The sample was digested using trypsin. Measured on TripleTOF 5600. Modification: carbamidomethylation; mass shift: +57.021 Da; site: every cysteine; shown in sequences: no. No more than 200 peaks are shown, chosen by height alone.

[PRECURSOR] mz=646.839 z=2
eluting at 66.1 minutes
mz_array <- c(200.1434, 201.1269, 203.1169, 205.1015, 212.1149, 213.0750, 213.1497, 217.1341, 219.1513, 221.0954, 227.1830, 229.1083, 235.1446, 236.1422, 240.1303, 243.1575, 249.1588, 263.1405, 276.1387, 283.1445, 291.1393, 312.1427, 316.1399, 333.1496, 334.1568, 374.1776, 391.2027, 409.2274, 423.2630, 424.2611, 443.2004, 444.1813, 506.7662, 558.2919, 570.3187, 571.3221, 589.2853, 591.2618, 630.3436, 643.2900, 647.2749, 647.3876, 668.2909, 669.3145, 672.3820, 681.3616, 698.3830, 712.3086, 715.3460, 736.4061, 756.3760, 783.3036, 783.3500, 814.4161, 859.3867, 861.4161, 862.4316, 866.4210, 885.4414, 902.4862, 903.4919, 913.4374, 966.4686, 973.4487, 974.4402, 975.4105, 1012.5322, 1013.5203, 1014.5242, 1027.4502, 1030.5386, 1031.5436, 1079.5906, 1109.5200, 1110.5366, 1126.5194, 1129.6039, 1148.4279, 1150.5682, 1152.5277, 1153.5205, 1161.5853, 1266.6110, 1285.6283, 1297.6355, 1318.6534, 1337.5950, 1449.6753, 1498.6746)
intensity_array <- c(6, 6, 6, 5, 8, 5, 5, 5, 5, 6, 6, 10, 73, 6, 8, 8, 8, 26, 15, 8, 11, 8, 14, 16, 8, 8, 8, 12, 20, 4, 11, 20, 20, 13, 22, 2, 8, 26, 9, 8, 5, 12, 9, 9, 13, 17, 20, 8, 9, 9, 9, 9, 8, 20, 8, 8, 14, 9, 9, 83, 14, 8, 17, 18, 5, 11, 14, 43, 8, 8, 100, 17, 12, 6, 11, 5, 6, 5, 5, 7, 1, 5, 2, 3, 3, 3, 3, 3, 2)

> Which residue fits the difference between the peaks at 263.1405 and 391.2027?
The gap equals 128.0622 and corresponds to glutamine (Q), which has a residue mass of 128.0586.

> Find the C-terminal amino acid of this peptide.
K, that is, lysine.

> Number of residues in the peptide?
10 residues long.

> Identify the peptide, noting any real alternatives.
YVQGFQFYLK
ID confidence: 99%

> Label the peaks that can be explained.
235.1446 → a(2)
263.1405 → b(2)
374.1776 → b(3)-NH3
391.2027 → b(3)
423.2630 → y(3)
570.3187 → y(4)
571.3221 → y(4) M+1
681.3616 → y(5)-NH3
698.3830 → y(5)
885.4414 → y(7)-NH3
902.4862 → y(7)
903.4919 → y(7) M+1
1013.5203 → y(8)-NH3
1014.5242 → y(8)-NH3 M+1
1030.5386 → y(8)
1031.5436 → y(8) M+1
1129.6039 → y(9)

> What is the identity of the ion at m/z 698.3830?
The m/z 698.3830 peak is y(5), meaning the last 5 residues (QFYLK), charge 1+.

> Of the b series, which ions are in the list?
b2 and b3.

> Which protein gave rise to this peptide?
Histamine N-methyltransferase (HNMT, A0A8C7TRW9), residues 72 to 81; number of other genes with the same peptide: 1.

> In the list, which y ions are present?
y3, y4, y5, y7, y8 and y9.